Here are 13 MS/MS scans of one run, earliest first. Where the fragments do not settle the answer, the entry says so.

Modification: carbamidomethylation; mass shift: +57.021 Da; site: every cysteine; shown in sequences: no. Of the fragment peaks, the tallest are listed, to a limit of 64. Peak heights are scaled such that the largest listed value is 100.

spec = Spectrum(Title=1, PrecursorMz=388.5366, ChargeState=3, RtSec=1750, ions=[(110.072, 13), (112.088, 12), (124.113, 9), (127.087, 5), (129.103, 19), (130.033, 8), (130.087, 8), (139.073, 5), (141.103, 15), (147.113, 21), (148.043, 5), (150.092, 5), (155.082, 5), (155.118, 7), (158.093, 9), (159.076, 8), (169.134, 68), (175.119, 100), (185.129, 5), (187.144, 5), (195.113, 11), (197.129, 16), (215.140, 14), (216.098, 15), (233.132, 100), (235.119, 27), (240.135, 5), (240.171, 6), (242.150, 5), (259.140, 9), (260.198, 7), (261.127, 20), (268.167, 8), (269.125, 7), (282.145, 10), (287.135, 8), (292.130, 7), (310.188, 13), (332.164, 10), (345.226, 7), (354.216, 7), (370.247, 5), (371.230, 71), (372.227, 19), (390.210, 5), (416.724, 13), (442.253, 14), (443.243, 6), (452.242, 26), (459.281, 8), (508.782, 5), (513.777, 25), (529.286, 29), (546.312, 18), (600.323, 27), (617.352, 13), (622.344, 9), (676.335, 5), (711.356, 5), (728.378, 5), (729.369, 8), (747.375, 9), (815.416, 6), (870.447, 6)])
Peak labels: 175.119 -> y1, 459.281 -> y4, 546.312 -> y5, 617.352 -> y6, 416.724 -> y8^2, 452.242 -> y9^2, 508.782 -> y10^2, 261.127 -> b2, 332.164 -> b3, 158.093 -> y1-NH3, 442.253 -> y4-NH3, 529.286 -> y5-NH3, 600.323 -> y6-NH3, 728.378 -> y7-NH3, 815.416 -> y8-NH3, 197.129 -> b2-CH4SO, 268.167 -> b3-CH4SO, 233.132 -> a2, 159.076 -> internal AS, 185.129 -> internal LA, 216.098 -> internal SQ, 269.125 -> internal ASQ-H2O, 287.135 -> internal ASQ, 112.088 -> R-NH3 immonium
Rank 1: M[+15.9949]LASQASAGRR (0.99)

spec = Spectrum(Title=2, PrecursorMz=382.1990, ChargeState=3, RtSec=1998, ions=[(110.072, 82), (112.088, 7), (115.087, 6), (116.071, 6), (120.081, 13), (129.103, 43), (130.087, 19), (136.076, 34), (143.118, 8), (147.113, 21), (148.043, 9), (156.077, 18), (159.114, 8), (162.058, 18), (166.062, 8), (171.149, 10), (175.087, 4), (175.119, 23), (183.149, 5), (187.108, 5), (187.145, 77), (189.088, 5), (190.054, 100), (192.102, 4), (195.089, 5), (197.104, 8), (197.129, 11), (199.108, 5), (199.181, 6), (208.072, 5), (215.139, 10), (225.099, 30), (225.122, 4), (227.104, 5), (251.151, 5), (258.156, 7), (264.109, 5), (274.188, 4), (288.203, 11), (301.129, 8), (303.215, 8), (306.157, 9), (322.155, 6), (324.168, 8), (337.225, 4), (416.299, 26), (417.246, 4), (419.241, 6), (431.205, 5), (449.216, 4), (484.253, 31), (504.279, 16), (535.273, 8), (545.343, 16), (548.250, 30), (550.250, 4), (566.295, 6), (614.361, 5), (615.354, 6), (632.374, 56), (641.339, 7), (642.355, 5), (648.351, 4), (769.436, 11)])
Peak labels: 147.113 -> y1, 303.215 -> y2, 416.299 -> y3, 545.343 -> y4, 632.374 -> y5, 769.436 -> y6, 190.054 -> b1, 129.103 -> y1-H2O, 130.087 -> y1-NH3, 614.361 -> y5-H2O, 615.354 -> y5-NH3, 449.216 -> b4-CH4SO, 162.058 -> a1, 306.157 -> internal VSH-H2O, 324.168 -> internal VSH, 110.072 -> H immonium, 112.088 -> R-NH3 immonium
Rank 1: [+42.0106]-M[+15.9949]VSHSELRK (0.99)

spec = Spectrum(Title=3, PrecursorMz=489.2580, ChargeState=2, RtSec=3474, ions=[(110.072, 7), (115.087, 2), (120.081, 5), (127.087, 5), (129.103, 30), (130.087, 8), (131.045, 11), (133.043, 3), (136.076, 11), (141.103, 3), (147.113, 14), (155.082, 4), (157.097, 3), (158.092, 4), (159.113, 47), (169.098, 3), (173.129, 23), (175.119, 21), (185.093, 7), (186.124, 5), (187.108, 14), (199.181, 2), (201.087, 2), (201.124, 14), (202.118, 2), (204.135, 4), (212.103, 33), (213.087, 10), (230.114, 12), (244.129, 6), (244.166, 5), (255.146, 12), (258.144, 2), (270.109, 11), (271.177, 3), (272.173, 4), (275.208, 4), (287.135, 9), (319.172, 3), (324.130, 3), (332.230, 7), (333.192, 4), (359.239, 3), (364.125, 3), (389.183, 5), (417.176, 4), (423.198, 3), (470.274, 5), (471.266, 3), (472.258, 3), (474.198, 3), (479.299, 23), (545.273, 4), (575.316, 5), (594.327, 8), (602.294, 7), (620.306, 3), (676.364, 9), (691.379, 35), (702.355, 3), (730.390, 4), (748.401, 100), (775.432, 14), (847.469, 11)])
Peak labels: 147.113 -> y1, 275.208 -> y2, 332.230 -> y3, 479.299 -> y4, 594.327 -> y5, 691.379 -> y6, 748.401 -> y7, 847.469 -> y8, 131.045 -> b1, 230.114 -> b2, 287.135 -> b3, 129.103 -> y1-H2O, 130.087 -> y1-NH3, 730.390 -> y7-H2O, 212.103 -> b2-H2O, 202.118 -> a2, 127.087 -> internal GP-CO, 155.082 -> internal GP, 157.097 -> internal VG, 185.093 -> internal PD-CO, 186.124 -> internal GK, 213.087 -> internal PD, 270.109 -> internal GPD, 333.192 -> internal FGK, 417.176 -> internal GPDF, 545.273 -> internal PDFGK, 120.081 -> F immonium
Rank 1: [+43.0058]-SVGPDFGKK (0.99)

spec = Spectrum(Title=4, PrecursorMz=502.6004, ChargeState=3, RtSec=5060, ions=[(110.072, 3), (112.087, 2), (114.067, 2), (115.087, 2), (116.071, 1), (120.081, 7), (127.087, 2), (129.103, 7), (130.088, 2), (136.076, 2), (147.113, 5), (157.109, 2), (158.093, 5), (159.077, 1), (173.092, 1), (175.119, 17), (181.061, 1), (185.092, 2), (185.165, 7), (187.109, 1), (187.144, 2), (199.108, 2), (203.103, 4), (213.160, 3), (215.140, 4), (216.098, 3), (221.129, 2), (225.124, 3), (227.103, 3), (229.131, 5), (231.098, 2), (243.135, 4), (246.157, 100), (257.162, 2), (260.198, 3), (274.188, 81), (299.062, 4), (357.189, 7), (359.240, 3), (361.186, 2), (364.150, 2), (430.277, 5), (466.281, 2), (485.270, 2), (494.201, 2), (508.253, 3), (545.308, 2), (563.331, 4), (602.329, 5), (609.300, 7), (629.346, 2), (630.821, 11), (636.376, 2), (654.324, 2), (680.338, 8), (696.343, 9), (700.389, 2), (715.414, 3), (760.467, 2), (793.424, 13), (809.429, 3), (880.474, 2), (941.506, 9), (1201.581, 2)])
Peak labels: 175.119 -> y1, 246.157 -> y2, 361.186 -> y3, 508.253 -> y4, 609.300 -> y5, 680.338 -> y6, 793.424 -> y7, 357.189 -> b6^2, 630.821 -> b11^2, 157.109 -> y1-H2O, 158.093 -> y1-NH3, 229.131 -> y2-NH3, 696.343 -> b6-NH3, 809.429 -> b7-NH3, 880.474 -> b8-NH3, 173.092 -> internal AT, 364.150 -> internal TFD, 112.087 -> R-NH3 immonium, 120.081 -> F immonium
Rank 1: RGVREDIATFDAR (0.99)

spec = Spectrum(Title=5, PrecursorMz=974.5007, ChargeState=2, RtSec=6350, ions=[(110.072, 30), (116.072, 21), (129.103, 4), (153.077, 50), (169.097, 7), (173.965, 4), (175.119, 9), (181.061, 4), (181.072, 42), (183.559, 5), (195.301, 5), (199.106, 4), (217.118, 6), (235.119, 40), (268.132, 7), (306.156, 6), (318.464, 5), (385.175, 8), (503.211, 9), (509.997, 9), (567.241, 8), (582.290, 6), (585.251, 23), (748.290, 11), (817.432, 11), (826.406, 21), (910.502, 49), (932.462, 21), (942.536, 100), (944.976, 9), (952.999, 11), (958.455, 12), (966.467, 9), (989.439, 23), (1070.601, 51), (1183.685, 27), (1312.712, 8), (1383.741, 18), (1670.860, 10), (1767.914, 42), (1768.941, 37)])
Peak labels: 175.119 -> y1, 942.536 -> y8, 1070.601 -> y9, 1183.685 -> y10, 1312.712 -> y11, 1383.741 -> y12, 1670.860 -> y15, 1767.914 -> y16, 181.072 -> b1, 989.439 -> b9-NH3, 153.077 -> a1, 169.097 -> internal PA, 385.175 -> internal PASE, 585.251 -> internal PASEAE, 110.072 -> H immonium
Rank 1: [+43.0058]-HPASEAEIQPQTQVTLR (0.99)

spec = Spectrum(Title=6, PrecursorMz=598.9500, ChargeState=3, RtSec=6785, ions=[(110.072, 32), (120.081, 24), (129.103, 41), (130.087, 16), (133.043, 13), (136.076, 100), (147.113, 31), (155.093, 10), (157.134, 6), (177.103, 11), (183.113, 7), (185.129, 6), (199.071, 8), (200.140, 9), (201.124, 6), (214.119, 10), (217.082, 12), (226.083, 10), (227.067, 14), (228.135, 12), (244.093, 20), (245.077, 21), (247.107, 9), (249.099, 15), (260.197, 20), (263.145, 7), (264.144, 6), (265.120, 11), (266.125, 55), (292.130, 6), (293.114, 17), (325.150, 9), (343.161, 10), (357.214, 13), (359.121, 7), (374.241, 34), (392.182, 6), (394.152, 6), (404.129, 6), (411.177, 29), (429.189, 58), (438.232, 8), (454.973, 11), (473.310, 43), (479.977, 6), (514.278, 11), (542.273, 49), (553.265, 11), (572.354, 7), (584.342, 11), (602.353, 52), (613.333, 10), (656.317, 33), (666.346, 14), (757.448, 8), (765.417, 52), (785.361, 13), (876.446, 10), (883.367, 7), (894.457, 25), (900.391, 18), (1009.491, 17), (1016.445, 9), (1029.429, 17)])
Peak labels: 147.113 -> y1, 260.197 -> y2, 374.241 -> y3, 473.310 -> y4, 602.353 -> y5, 765.417 -> y6, 894.457 -> y7, 1009.491 -> y8, 266.125 -> b2, 429.189 -> b3, 542.273 -> b4, 656.317 -> b5, 785.361 -> b6, 900.391 -> b7, 1029.429 -> b8, 129.103 -> y1-H2O, 130.087 -> y1-NH3, 357.214 -> y3-NH3, 584.342 -> y5-H2O, 876.446 -> y7-H2O, 249.099 -> b2-NH3, 411.177 -> b3-H2O, 883.367 -> b7-NH3, 514.278 -> a4, 200.140 -> internal IN-CO, 214.119 -> internal VN, 217.082 -> internal ED-CO, 226.083 -> internal NE-H2O, 227.067 -> internal ED-H2O, 228.135 -> internal IN, 244.093 -> internal NE, 245.077 -> internal ED, 265.120 -> internal EY-CO, 292.130 -> internal QY, 293.114 -> internal EY, 325.150 -> internal EVN-H2O, 343.161 -> internal EVN, 359.121 -> internal NED, 392.182 -> internal YEV, 110.072 -> H immonium, 136.076 -> Y immonium
Rank 1: HQYINEDEYEVNLK via the M+1 peak (0.90)

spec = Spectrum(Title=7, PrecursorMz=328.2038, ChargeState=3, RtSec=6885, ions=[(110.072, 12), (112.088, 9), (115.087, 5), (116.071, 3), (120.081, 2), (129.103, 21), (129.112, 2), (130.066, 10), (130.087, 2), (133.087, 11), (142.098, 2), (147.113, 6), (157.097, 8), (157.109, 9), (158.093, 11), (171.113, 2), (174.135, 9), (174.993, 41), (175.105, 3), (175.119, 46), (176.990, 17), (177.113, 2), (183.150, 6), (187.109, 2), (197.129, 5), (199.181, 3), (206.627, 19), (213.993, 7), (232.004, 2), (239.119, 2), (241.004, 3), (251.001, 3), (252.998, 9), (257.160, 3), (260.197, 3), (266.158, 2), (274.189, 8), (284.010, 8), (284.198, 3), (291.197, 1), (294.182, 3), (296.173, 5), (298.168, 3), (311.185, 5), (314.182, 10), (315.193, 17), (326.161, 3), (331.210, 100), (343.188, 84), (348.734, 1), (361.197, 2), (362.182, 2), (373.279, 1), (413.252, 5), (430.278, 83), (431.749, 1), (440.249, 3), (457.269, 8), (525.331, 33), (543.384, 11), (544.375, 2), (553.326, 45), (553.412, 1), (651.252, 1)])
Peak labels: 175.119 -> y1, 274.189 -> y2, 331.210 -> y3, 430.278 -> y4, 343.188 -> b2, 553.326 -> b4, 157.109 -> y1-H2O, 158.093 -> y1-NH3, 257.160 -> y2-NH3, 314.182 -> y3-NH3, 413.252 -> y4-NH3, 326.161 -> b2-NH3, 129.112 -> a1, 315.193 -> a2, 525.331 -> a4, 129.103 -> internal VG-CO, 157.097 -> internal VG, 112.088 -> R-NH3 immonium
Rank 1: RWPIVGVR (0.99)

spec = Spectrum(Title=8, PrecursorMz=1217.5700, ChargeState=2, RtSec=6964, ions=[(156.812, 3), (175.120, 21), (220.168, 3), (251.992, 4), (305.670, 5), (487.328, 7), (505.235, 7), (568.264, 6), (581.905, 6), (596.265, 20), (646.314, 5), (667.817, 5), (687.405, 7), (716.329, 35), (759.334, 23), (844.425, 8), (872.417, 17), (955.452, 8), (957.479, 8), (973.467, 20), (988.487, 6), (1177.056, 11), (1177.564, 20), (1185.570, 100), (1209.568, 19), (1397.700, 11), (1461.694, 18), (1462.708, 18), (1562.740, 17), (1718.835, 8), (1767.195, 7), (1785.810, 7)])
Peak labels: 175.120 -> y1, 505.235 -> y5, 716.329 -> y7, 844.425 -> y8, 1461.694 -> y13, 1562.740 -> y14, 988.487 -> y17^2, 596.265 -> b5, 759.334 -> b6, 872.417 -> b7, 973.467 -> b8, 1718.835 -> b14, 1397.700 -> y13-CH4SO, 955.452 -> b8-H2O, 1462.708 -> y13 iso1
Rank 1: ICANHYITPMM[+15.9949]ELKPNAGSDR (0.55); or ICANHYITPM[+15.9949]MELKPNAGSDR (0.30)
The doubt is over which residue is modified.

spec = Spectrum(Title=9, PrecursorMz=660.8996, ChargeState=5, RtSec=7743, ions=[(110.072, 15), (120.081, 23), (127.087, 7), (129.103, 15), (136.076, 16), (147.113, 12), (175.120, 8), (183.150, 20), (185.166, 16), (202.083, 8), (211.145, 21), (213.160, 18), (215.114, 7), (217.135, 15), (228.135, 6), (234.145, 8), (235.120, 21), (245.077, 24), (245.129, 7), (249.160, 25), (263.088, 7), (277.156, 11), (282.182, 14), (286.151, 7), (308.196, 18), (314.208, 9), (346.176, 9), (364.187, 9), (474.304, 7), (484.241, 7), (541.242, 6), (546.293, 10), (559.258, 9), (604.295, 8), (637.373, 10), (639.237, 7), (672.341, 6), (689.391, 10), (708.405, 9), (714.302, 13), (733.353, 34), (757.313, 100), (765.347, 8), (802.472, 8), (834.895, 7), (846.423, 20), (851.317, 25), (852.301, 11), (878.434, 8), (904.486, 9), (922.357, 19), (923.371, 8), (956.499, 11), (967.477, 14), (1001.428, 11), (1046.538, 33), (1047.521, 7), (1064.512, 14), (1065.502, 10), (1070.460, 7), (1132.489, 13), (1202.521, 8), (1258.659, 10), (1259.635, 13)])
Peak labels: 147.113 -> y1, 234.145 -> y2, 733.353 -> y6, 245.129 -> y6^3, 967.477 -> y8, 484.241 -> y8^2, 541.242 -> b4, 757.313 -> b6, 1001.428 -> b8, 1202.521 -> b10, 129.103 -> y1-H2O, 1070.460 -> b9-H2O, 282.182 -> internal PLA, 110.072 -> H immonium, 120.081 -> F immonium
Rank 1: [+43.0058]-PERDSEPFSNPLAPDGHDVDDPHSFHQSK (0.90)

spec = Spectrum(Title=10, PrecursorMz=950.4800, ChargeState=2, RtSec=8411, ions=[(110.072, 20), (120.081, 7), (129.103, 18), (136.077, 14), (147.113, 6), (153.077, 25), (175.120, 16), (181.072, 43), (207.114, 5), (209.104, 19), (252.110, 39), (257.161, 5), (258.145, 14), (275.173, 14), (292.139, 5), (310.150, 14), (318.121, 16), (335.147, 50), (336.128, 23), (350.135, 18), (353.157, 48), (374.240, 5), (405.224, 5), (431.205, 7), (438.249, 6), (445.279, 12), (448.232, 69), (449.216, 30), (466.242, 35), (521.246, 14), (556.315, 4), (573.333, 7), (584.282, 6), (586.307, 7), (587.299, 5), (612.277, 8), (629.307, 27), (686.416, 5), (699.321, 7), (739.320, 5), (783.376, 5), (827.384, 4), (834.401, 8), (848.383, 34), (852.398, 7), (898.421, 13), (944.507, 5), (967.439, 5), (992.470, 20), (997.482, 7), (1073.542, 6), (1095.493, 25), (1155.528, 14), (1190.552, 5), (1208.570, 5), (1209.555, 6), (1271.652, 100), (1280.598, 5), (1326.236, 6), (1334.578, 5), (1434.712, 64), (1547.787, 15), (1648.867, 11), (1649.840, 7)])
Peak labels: 147.113 -> y1, 275.173 -> y2, 374.240 -> y3, 445.279 -> y4, 573.333 -> y5, 686.416 -> y6, 944.507 -> y8, 1073.542 -> y9, 1271.652 -> y11, 1434.712 -> y12, 1547.787 -> y13, 1648.867 -> y14, 181.072 -> b1, 252.110 -> b2, 353.157 -> b3, 466.242 -> b4, 629.307 -> b5, 129.103 -> y1-H2O, 257.161 -> y2-H2O, 258.145 -> y2-NH3, 556.315 -> y5-NH3, 335.147 -> b3-H2O, 448.232 -> b4-H2O, 153.077 -> a1, 438.249 -> a4, 699.321 -> internal PTEEEL, 110.072 -> H immonium, 136.077 -> Y immonium
Rank 1: [+43.0058]-HATIYPTEEELQAVQK (0.99)

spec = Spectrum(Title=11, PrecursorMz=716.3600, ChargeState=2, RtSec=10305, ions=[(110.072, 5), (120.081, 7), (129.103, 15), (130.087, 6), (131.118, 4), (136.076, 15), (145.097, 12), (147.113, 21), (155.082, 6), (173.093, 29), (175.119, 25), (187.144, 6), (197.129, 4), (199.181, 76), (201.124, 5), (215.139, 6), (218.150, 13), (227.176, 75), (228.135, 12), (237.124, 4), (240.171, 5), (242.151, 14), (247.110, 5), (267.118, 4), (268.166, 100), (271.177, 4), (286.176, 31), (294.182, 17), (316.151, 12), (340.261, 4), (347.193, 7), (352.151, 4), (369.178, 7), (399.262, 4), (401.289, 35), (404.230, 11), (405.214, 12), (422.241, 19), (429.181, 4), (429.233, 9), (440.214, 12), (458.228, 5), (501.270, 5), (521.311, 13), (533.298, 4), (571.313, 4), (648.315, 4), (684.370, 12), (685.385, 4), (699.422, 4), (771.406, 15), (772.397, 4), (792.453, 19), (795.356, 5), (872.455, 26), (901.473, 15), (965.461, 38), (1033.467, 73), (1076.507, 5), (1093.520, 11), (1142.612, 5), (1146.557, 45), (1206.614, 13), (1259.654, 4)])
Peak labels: 147.113 -> y1, 294.182 -> y2, 422.241 -> y3, 521.311 -> y4, 684.370 -> y5, 771.406 -> y6, 872.455 -> y7, 173.093 -> b2, 286.176 -> b3, 399.262 -> b4, 129.103 -> y1-H2O, 130.087 -> y1-NH3, 404.230 -> y3-H2O, 405.214 -> y3-NH3, 155.082 -> b2-H2O, 268.166 -> b3-H2O, 145.097 -> a2, 352.151 -> internal TSY, 120.081 -> F immonium, 136.076 -> Y immonium
Rank 1: ATILCTSYVQFK via the M+1 peak (0.90)

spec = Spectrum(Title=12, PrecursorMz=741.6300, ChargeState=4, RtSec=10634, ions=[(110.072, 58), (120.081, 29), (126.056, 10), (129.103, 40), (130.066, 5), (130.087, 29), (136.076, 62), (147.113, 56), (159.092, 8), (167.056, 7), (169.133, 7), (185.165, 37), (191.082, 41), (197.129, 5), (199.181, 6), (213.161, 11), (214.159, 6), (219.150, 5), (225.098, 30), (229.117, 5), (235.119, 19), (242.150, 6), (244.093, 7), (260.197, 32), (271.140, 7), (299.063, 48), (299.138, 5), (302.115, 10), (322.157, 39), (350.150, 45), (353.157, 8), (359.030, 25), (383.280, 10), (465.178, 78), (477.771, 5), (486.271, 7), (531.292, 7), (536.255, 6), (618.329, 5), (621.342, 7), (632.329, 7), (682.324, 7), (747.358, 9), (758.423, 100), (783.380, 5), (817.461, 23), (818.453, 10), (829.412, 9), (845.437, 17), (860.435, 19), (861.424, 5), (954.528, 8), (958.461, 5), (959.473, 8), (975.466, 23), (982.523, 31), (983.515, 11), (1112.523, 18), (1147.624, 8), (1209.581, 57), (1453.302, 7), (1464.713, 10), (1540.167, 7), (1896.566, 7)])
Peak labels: 147.113 -> y1, 260.197 -> y2, 632.329 -> y5, 747.358 -> y6, 860.435 -> y7, 975.466 -> y8, 1112.523 -> y9, 1209.581 -> y10, 383.280 -> b3, 758.423 -> b6, 982.523 -> b8, 129.103 -> y1-H2O, 130.087 -> y1-NH3, 199.181 -> a2, 225.098 -> internal SH, 229.117 -> internal N[+0.9840]L, 235.119 -> internal PH, 242.150 -> internal QL, 244.093 -> internal EN, 353.157 -> internal SHQ, 110.072 -> H immonium, 120.081 -> F immonium, 136.076 -> Y immonium
Rank 1: IIRYPDSHQLFVGN[+0.9840]LPHDIDENELK (0.50); or IIRYPDSHQ[+0.9840]LFVGNLPHDIDENELK (0.45)
The doubt is over which residue is modified.

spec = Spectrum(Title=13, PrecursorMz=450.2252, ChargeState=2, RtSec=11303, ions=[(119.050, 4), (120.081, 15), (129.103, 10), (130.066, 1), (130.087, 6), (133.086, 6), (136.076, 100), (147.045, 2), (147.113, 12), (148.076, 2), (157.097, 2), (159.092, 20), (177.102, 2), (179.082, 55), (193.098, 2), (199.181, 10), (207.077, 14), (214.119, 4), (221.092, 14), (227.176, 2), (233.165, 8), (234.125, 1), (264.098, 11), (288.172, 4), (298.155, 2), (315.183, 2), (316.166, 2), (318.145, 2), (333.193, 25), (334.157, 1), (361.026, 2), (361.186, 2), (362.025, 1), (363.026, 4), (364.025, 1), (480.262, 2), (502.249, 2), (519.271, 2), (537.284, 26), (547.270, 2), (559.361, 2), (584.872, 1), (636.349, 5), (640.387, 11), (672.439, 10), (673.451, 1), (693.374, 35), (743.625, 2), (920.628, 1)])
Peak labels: 147.113 -> y1, 333.193 -> y2, 480.262 -> y3, 537.284 -> y4, 636.349 -> y5, 693.374 -> y6, 207.077 -> b1, 264.098 -> b2, 129.103 -> y1-H2O, 130.087 -> y1-NH3, 315.183 -> y2-H2O, 316.166 -> y2-NH3, 519.271 -> y4-H2O, 179.082 -> a1, 157.097 -> internal GV, 214.119 -> internal GVG, 334.157 -> internal FW, 361.186 -> internal GVGF, 120.081 -> F immonium, 136.076 -> Y immonium, 159.092 -> W immonium
Rank 1: [+43.0058]-YGVGFWK (0.99)

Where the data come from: Sample from Homo sapiens. Experimental condition: strain: HEK293T; material: cells; method: Q Exactive, data-dependent MS/MS. The protease used was trypsin. Peptides were fragmented with HCD.